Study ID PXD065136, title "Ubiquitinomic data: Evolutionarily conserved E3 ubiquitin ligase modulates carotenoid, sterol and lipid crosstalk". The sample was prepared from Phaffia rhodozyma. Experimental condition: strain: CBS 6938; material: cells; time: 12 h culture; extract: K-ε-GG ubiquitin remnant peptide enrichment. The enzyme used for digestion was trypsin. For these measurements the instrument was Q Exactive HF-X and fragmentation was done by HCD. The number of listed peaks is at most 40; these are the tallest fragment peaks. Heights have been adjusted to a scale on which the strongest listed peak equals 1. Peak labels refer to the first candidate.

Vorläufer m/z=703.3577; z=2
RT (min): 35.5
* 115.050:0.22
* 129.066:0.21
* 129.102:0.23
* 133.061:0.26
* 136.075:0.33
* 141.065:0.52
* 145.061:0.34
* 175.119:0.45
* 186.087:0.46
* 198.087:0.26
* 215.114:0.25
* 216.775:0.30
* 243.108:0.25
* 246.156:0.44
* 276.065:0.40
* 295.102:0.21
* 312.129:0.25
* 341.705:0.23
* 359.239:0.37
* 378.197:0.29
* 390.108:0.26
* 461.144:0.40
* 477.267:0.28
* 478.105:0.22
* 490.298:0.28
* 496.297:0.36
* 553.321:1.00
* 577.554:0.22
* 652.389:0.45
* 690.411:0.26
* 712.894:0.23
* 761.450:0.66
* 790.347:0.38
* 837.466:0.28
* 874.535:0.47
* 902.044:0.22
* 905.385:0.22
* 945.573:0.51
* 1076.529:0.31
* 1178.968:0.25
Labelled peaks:
490.298: y3
690.411: y5
761.450: y6
874.535: y7
945.573: y8
276.065: b2
390.108: b3
461.144: b4
129.102: y1-H2O
Shortlist:
1) DC[Carbamidomethyl]NAAIASIK[GG]TK: highly likely
Mods: carbamidomethylation on C2 and a diglycine remnant of ubiquitin on K10
Elemental formula: C57H100N18O21S
Theoretical neutral mass: 1404.7031 Da
Bonds covered: 7 of 11
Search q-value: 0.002
Organism: Phaffia rhodozyma
Stretches of unproven order: D1-C2, S8-I9, K10-K12